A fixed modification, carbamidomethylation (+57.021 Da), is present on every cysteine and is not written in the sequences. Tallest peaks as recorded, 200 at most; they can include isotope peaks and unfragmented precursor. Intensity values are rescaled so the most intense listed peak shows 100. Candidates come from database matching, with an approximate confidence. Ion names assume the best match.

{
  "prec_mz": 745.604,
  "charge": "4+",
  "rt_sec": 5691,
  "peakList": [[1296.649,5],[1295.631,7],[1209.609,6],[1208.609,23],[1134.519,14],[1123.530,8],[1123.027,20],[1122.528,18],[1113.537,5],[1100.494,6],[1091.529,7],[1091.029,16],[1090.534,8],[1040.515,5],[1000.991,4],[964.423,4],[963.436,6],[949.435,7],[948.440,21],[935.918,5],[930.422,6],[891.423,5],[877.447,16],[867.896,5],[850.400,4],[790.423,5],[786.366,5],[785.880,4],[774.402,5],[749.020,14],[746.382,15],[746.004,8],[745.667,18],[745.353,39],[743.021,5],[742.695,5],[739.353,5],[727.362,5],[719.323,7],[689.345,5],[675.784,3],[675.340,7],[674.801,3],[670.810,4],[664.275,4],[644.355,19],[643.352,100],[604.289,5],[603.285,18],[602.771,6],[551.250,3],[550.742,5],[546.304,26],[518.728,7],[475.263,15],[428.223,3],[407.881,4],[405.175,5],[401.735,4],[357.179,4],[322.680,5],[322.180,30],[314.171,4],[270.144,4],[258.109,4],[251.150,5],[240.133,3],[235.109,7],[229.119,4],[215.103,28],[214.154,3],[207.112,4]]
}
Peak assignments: 207.112 (internal SF-CO) | 215.103 (b2) | 235.109 (internal SF) | 240.133 (internal PAA) | 314.171 (b3) | 322.180 (y6 2+) | 322.680 (y6 2+ M+1) | 475.263 (y4) | 546.304 (y5) | 643.352 (y6) | 644.355 (y6 M+1) | 790.423 (y7) | 877.447 (y8) | 1040.515 (y9) | 1090.534 (y20-CH4SO 2+) | 1091.029 (y20-CH4SO 2+ M+1) | 1091.529 (y20-CH4SO 2+ M+2) | 1122.528 (y20 2+) | 1123.027 (y20 2+ M+1) | 1123.530 (y20 2+ M+2) | 1208.609 (y11) | 1209.609 (y11 M+1) | 1295.631 (y12)
Match: VDVTSSFPM(+15.99)TETVHHSPAYSFPAATQR
Assignment confidence: 90%
Modifications: oxidation on M9 | Calculated mass: 2978.3869 Da | Matched intensity: 53% | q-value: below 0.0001 | Precursor neutral mass: 2978.387 Da

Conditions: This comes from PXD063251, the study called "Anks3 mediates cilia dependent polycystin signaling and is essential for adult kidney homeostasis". The material is from Mus musculus. The study asks how Anks3 mediates cilia-dependent polycystin signaling in the kidney. Anks3 was immunoprecipitated from primary kidney cell cultures of an inducible Pkd1 conditional mouse line, with (Pkd1 knockout) or without (wild type) in vitro doxycycline induction, three mice each. The Anks3 interactors and phosphorylation changes were compared by label-free proteomics. Sample conditions: strain: Pkd1 flox/flox; Pax8rtTA; TetOCre; material: primary kidney cell culture; extract: anti-Anks3 immunoprecipitate, 75 kDa gel band. Enzyme: trypsin. The measurements were made on Q Exactive Plus.